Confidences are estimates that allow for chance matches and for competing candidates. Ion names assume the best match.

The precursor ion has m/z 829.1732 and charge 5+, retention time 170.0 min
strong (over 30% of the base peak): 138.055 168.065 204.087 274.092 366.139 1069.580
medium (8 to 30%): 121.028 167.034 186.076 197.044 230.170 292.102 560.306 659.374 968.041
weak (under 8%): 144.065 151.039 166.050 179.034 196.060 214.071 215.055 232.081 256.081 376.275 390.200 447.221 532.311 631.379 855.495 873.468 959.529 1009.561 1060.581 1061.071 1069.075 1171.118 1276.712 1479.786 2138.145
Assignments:
y1 +K(tmt): 376.275
y9: 1276.712
b1 +(tmt)-C(cam): 390.200
b2 +G: 447.221
b3 +L: 560.306
b4 +V: 659.374
b6 +PV: 855.495
a3: 532.311
a4: 631.379
oxonium HexNAc fragment: 138.055
oxonium HexNAc fragment: 144.065
oxonium HexNAc-2H2O: 168.065
oxonium HexNAc-H2O: 186.076
oxonium HexNAc: 204.087
oxonium NeuAc-H2O: 274.092
oxonium NeuAc: 292.102
oxonium HexHexNAc: 366.139
Y0++: 968.041
Y1++: 1069.580
Y2++: 1171.118
Y1: 2138.145
whole tag: 230.170
Candidates:
- (tmt)-C(cam)GLVPVLAENYN(HexNAc4Hex5NeuAc2)K(tmt) as its M+2 isotope	highly likely, 90%
PTMs: a TMT 6/10/11-plex tag on the N-terminus, carbamidomethylation on C1, an N-glycan of composition HexNAc4Hex5NeuAc2 on N12 and a TMT 6/10/11-plex tag on K13; Theoretical neutral mass: 4138.8426 Da; Share of listed intensity explained: 84%; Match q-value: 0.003; From protein: Serotransferrin (TF, P02787); Position in protein: 421-433; Protein's organism: Homo sapiens

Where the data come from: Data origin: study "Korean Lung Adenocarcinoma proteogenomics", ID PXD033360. The material is from Homo sapiens. Sample details: material: lung tissue; clinical group: never-smoker lung adenocarcinoma without EGFR or ALK alteration; extract: tryptic peptides, high-pH reversed-phase fraction, global proteome; fraction: 21. Proteins were cut into peptides with trypsin. For these measurements the instrument was Q Exactive and fragmentation was done by HCD.